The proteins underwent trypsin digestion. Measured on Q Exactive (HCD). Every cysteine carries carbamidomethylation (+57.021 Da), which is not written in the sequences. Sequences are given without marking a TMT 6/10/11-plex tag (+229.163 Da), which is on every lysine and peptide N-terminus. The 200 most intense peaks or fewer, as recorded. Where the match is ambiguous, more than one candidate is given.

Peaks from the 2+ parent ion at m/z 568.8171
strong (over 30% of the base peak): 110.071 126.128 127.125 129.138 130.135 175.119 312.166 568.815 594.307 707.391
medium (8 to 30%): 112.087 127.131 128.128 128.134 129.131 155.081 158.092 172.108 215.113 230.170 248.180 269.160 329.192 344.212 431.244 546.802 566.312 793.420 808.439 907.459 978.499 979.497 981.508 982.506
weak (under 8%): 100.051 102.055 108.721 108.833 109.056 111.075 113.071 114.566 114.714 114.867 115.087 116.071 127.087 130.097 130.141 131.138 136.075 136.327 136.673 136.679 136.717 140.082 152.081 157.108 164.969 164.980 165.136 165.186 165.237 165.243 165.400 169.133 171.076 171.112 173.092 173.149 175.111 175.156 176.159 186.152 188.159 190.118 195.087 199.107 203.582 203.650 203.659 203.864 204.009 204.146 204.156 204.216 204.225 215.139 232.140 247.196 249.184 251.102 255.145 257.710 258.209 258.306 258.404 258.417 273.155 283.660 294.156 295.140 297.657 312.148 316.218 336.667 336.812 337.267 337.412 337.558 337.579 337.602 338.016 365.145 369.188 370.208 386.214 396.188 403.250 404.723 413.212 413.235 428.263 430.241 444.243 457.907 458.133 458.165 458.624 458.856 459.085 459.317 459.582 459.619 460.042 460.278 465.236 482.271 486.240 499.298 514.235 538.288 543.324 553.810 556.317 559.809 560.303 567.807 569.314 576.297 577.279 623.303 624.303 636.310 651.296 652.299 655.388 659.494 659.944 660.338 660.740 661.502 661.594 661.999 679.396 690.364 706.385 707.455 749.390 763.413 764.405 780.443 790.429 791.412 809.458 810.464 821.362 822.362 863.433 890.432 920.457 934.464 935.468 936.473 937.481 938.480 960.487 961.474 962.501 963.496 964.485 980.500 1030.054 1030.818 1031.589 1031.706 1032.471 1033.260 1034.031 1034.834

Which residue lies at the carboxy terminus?
That is arginine (R).

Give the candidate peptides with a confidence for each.
NSYLTPGR
Reliability: 99%
Next best: none found

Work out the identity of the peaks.
112.087 (immonium R-NH3) | 126.128 (tag reporter) | 127.087 (internal PG-CO) | 127.125 (tag reporter) | 127.131 (tag reporter) | 128.128 (tag reporter) | 128.134 (tag reporter) | 129.131 (tag reporter) | 129.138 (tag reporter) | 130.135 (tag reporter) | 130.141 (tag reporter) | 131.138 (tag reporter) | 136.075 (immonium Y) | 155.081 (internal PG) | 157.108 (y1-H2O) | 158.092 (y1-NH3) | 171.112 (internal TP-CO) | 175.119 (y1) | 199.107 (internal TP) | 215.113 (y2-NH3) | 215.139 (internal LT) | 230.170 (tag ion) | 232.140 (y2) | 251.102 (internal SY) | 312.166 (y3-NH3) | 316.218 (a1) | 329.192 (y3) | 344.212 (b1) | 403.250 (a2) | 413.212 (y4-NH3) | 413.235 (b2-H2O) | 430.241 (y4) | 431.244 (b2) | 465.236 (internal SYLT) | 543.324 (y5) | 559.809 (parent-H2O 2+) | 560.303 (parent-NH3 2+) | 566.312 (a3) | 568.815 (parent 2+) | 569.314 (parent 2+ M+1) | 576.297 (b3-H2O) | 577.279 (b3-NH3) | 594.307 (b3) | 679.396 (a4) | 690.364 (b4-NH3) | 706.385 (y6) | 707.391 (b4) | 780.443 (a5) | 790.429 (b5-H2O) | 791.412 (b5-NH3) | 793.420 (y7) | 808.439 (b5)

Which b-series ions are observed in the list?
b1, b2, b3, b4 and b5.